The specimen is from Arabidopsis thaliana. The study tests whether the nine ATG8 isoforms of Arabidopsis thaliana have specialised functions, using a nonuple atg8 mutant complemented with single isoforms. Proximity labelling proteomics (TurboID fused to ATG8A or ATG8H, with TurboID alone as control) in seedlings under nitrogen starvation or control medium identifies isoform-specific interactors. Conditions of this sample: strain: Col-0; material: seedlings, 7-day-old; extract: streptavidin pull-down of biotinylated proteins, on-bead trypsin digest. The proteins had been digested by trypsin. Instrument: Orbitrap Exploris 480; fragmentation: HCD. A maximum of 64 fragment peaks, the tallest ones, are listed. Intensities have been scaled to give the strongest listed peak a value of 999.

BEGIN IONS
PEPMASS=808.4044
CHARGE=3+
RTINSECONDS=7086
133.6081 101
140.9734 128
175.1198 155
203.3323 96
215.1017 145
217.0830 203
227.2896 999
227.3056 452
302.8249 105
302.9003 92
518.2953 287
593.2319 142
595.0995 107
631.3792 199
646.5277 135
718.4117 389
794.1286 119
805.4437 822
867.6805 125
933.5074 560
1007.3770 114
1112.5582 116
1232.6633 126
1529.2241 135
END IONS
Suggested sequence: SELDQYAGVEVDALQSSIETLR (confidence 90%)
Theoretical neutral mass: 2422.1864 Da
Intensity explained: 49%
Bond coverage: 8 of 21
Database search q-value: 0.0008
Order not shown by the fragments: S1-E2, L3-V11, D12-L14, E19-L21
Peak labels:
y1	175.1198
internal VD	215.1017
b2	217.0830
y4	518.2953
y5	631.3792
y6	718.4117
y7	805.4437
y8	933.5074
y11	1232.6633